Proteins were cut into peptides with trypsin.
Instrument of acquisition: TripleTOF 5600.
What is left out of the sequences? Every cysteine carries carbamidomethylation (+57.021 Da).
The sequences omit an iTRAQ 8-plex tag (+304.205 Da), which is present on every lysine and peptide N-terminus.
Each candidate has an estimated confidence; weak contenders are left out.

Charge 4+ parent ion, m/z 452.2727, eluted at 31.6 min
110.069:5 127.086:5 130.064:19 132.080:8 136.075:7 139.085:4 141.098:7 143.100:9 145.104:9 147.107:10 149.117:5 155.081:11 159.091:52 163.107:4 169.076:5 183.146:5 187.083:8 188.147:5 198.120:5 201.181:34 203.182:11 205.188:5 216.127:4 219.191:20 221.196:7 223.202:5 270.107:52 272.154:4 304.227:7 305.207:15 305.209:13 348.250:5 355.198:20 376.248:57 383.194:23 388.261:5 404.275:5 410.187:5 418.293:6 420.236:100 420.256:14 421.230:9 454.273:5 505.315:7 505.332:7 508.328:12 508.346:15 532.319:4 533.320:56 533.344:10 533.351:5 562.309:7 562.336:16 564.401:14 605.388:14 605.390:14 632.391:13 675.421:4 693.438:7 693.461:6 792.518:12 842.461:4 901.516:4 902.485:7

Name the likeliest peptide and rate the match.
DLVPGDIVELK
How sure: 99%

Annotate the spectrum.
PGD internal	270.107
tag ion	305.209
b1	420.236
a2	505.332
b2	533.320
y2	564.401
b3	632.391
y3-H2O	675.421
y3	693.438
y4	792.518

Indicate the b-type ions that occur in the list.
b1, b2 and b3.

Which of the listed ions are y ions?
y2, y3 and y4.